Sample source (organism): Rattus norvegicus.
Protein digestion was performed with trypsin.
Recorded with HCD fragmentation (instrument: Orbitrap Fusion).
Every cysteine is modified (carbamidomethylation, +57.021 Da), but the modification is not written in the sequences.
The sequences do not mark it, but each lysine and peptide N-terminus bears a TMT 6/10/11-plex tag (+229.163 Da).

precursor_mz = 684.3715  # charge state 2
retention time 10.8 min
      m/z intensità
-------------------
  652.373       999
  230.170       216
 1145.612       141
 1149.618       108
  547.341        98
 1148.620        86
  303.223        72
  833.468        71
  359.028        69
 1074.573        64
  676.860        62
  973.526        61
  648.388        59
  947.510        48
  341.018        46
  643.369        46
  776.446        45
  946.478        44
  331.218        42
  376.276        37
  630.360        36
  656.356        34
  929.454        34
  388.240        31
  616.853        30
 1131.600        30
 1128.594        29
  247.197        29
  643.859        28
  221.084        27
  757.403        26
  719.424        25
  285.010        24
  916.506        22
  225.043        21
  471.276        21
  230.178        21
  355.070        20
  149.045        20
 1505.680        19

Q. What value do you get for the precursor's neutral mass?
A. Applying (m/z − 1.00728) × 2 yields 1366.728 Da.

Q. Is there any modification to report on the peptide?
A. Modified: yes (oxidation on M3).

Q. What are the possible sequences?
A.
1. TGM(+15.99)GGATGNK (prob. 99%)

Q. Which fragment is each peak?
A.
mz,ion
652.373,p-CH4SO^2
230.170,tag ion
547.341,y3
303.223,a1
833.468,y7
973.526,y9-CH4SO
648.388,y4
776.446,y6
331.218,b1
376.276,y1
656.356,b6-CH4SO
388.240,b2
757.403,b7-CH4SO
719.424,y5
916.506,y8-CH4SO
471.276,b3-CH4SO